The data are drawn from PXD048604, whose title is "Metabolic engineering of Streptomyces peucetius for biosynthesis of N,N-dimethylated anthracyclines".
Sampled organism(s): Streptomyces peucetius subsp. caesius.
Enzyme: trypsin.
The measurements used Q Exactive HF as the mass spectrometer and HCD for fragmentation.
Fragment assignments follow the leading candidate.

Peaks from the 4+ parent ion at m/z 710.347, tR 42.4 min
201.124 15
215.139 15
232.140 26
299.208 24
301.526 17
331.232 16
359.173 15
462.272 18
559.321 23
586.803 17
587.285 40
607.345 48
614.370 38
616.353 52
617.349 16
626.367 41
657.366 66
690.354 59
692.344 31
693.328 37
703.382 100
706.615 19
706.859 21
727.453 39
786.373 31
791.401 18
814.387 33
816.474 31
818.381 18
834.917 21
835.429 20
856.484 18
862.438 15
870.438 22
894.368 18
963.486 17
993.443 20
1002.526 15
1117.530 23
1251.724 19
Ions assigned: 331.23 y3 +LAK | 462.27 y4 +M | 559.32 y5 +P | 616.35 y6 +G | 703.38 y7 +S | 816.47 y8 +I | 1002.53 y10 +GE | 201.12 y2-NH3
Interpretation: IK[Carboxymethyl]YGAQDISAHDSGAYTGEISGPMLAK
Estimated confidence: unlikely, 30%